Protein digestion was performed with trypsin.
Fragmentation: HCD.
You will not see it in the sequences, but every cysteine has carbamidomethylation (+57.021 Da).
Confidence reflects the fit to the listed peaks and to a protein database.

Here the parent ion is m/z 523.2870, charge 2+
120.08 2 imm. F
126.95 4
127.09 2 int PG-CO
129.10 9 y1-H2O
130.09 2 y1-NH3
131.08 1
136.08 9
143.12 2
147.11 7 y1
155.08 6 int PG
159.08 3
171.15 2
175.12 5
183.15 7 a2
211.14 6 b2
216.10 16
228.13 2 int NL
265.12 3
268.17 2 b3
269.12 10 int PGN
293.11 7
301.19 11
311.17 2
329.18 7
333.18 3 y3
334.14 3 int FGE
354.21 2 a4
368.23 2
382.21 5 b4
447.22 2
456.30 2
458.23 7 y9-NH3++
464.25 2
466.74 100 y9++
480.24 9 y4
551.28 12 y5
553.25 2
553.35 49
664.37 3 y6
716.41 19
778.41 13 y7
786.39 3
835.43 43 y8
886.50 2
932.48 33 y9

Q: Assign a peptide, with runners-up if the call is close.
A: IPGNLAFGEK
Est. probability: 0.99
Next best: none
Likely interfering peptide: TGGLYPAPLR (2+, m/z 522.79): b2 159.08, y1 175.12, b3 216.10, b4 329.18, y4 456.30, y5 553.35, y6 716.41